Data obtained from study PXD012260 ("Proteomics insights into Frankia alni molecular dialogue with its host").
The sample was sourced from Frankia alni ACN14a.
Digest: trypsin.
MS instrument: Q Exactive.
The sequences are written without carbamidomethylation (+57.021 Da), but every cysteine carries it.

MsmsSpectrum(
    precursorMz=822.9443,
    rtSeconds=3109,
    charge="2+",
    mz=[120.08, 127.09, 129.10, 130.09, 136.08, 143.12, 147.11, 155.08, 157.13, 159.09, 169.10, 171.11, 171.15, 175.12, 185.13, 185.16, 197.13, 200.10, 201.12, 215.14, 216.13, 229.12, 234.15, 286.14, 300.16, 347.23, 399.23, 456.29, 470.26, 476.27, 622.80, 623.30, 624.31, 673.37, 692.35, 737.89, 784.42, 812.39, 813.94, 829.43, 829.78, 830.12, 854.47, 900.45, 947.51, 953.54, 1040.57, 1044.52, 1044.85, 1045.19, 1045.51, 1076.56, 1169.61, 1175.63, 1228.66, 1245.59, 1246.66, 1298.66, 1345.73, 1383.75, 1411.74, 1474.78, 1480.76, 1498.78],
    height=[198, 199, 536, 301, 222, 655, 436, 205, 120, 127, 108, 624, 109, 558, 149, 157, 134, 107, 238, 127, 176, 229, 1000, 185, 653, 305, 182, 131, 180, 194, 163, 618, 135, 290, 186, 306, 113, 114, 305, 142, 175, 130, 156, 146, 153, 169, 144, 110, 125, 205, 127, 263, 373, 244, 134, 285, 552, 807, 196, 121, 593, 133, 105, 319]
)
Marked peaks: 129.10 y1-H2O | 130.09 y1-NH3 | 143.12 a2 | 147.11 y1 | 171.11 b2 | 201.12 LS internal | 216.13 y2-H2O | 229.12 EV internal | 234.15 y2 | 300.16 b3 | 347.23 y3 | 399.23 b4 | 470.26 b5 | 476.27 y4 | 673.37 y12²⁺ | 692.35 y6 | 737.89 y13²⁺ | 813.94 p-H2O²⁺ | 854.47 b8 | 947.51 y8 | 953.54 b9 | 1040.57 b10 | 1076.56 y9 | 1169.61 b11 | 1175.63 y10 | 1228.66 y11-H2O | 1246.66 y11 | 1298.66 b12 | 1345.73 y12 | 1383.75 a13 | 1411.74 b13 | 1474.78 y13 | 1480.76 b14-H2O | 1498.78 b14
Sequence: GIEVAVERVSEELSK
Confidence: very high
Formula: C70H121N19O26 | Monoisotopic mass: 1643.8730 Da | Mass error: +0.6 ppm | Matched intensity: 67% | Order not fixed by the main ion series: G1-I2